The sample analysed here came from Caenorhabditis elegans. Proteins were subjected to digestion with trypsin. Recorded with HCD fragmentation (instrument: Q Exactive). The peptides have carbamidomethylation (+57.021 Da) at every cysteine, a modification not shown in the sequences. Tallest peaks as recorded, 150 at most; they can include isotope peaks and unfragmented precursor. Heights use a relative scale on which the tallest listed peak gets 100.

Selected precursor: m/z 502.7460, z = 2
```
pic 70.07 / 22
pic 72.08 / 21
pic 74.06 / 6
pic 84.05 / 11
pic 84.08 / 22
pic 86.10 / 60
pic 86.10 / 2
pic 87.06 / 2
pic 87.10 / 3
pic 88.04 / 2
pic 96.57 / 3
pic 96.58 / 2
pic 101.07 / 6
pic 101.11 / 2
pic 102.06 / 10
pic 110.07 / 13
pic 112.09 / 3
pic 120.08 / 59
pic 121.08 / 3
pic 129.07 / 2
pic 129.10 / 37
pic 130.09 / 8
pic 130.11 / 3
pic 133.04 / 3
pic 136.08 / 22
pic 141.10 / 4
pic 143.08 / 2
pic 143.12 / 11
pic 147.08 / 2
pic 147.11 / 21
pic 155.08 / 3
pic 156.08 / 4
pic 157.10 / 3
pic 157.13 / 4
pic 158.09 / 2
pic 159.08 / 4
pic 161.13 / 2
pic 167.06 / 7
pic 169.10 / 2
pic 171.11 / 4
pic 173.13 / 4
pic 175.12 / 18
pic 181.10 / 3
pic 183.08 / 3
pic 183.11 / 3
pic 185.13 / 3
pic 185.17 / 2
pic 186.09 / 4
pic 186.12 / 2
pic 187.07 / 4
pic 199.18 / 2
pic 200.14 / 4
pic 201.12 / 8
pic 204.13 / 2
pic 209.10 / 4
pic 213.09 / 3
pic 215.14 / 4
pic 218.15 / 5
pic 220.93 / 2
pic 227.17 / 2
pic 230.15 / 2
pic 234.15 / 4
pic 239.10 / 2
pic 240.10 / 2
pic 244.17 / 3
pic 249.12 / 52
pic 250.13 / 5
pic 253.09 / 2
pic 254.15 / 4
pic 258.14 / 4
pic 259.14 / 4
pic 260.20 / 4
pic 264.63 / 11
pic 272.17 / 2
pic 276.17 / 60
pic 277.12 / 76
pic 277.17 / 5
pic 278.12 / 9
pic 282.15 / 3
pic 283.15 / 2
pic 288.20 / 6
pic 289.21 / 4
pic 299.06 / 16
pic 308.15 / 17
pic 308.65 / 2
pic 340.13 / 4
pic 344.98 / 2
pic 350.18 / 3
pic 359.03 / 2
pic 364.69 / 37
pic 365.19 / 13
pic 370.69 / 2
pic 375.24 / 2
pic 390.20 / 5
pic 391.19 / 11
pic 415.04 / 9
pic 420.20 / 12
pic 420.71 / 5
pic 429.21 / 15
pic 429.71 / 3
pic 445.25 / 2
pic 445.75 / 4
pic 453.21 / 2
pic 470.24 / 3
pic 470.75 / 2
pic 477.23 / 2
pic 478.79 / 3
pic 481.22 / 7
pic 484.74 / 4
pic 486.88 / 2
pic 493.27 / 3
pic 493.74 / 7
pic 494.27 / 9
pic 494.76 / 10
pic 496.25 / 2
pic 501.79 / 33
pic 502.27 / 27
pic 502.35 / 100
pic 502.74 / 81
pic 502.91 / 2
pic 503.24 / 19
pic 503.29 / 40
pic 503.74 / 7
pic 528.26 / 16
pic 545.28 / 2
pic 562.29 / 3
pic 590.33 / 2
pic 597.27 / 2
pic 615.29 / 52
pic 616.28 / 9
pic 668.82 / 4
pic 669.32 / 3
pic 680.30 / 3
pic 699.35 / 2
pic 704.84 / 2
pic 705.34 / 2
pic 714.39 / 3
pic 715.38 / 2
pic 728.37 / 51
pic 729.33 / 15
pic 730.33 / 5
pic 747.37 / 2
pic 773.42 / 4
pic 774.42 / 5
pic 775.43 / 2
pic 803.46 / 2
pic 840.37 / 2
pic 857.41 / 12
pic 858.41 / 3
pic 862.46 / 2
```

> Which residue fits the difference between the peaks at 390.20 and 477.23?
They sit 87.03 apart, and that matches serine (S) (residue mass 87.03).

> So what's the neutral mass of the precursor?
1003.477 Da, from (m/z − 1.00728) × 2.

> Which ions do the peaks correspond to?
mz,ion
175.12,y1
276.17,y2
391.19,y3
528.26,y4
264.63,y4++
615.29,y5
308.15,y5++
728.37,y6
364.69,y6++
857.41,y7
429.21,y7++
277.12,b2
390.20,b3
477.23,b4
158.09,y1-NH3
259.14,y2-NH3
597.27,y5-H2O
420.20,y7-H2O++
249.12,a2
493.74,precursor-H2O++
173.13,internal IS-CO
183.11,internal IS-H2O
201.12,internal IS
253.09,internal HD
340.13,internal SHD
453.21,internal ISHD
74.06,immonium T
84.05,immonium E-H2O
86.10,immonium L/I
88.04,immonium D
102.06,immonium E
110.07,immonium H
112.09,immonium R-NH3
120.08,immonium F
87.10,immonium L/I isotope
121.08,immonium F isotope
250.13,a2 isotope
277.17,y2 isotope
278.12,b2 isotope
308.65,y5++ isotope
365.19,y6++ isotope
420.71,y7-H2O++ isotope
429.71,y7++ isotope
616.28,y5 isotope

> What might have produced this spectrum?
FEISHDTR
Estimated confidence: 99%
Could also be: none close

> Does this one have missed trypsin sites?
It has none.